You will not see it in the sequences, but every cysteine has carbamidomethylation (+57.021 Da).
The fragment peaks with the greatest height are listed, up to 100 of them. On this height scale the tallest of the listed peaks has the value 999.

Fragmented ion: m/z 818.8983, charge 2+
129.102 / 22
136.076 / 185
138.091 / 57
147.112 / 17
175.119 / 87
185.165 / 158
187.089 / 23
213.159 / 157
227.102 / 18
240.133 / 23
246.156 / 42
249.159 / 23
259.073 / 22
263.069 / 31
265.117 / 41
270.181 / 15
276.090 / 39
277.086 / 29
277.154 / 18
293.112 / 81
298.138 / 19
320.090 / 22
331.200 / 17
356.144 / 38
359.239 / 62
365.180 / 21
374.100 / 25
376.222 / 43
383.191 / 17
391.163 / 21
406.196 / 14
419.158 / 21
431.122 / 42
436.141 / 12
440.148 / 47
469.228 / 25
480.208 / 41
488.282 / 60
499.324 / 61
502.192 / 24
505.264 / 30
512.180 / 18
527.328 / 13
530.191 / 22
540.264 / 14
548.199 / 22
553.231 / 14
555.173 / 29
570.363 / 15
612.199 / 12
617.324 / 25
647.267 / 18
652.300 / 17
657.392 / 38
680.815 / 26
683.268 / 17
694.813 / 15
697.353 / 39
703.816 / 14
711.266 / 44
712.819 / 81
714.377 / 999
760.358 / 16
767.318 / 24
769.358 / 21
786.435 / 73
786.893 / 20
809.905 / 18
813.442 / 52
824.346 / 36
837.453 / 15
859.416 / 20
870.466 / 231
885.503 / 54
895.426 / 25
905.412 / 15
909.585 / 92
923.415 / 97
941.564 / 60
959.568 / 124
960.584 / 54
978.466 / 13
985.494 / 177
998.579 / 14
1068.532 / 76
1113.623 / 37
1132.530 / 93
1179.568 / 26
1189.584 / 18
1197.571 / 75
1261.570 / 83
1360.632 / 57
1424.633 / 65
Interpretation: VLYEM[+15.9949]DGVPEELAR [confident, 99%]
Share of listed intensity explained: 73%; Backbone bonds with an ion: 13 of 13
Interpreted peaks:
ion	m/z
y(1)	175.119
y(2)	246.156
y(3)	359.239
y(4)	488.282
y(5)	617.324
y(6)	714.377
y(7)	813.442
y(8)	870.466
y(9)	985.494
y(10)	1132.530
y(11)	1261.570
y(12)	1424.633
y(12) 2+	712.819
y(13) 2+	769.358
b(2)	213.159
b(3)	376.222
b(4)	505.264
b(5)	652.300
b(7)	824.346
b(8)	923.415
y(6)-NH3	697.353
y(10)-CH4SO	1068.532
y(11)-CH4SO	1197.571
y(12)-CH4SO	1360.632
y(12)-H2O 2+	703.816
y(13)-H2O 2+	760.358
b(8)-CH4SO	859.416
b(8)-H2O	905.412
a(2)	185.165
a(8)	895.426
p-CH4SO 2+	786.893
internal-PE	227.102
internal-LY-CO	249.159
internal-EM[+15.9949]-H2O	259.073
internal-M[+15.9949]D	263.069
internal-YE-CO	265.117
internal-EM[+15.9949]	277.086
internal-LY	277.154
internal-YE	293.112
internal-M[+15.9949]DG	320.090
internal-PEE	356.144
internal-GVPE	383.191
internal-LYE	406.196
internal-M[+15.9949]DGV	419.158
internal-YEM[+15.9949]	440.148
internal-PEEL	469.228
internal-PEELA	540.264
internal-LYEM[+15.9949]	553.231
internal-YEM[+15.9949]D	555.173
imm. Y	136.076

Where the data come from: Sample details: method: data-dependent acquisition. Protease: trypsin. Fragmentation by HCD.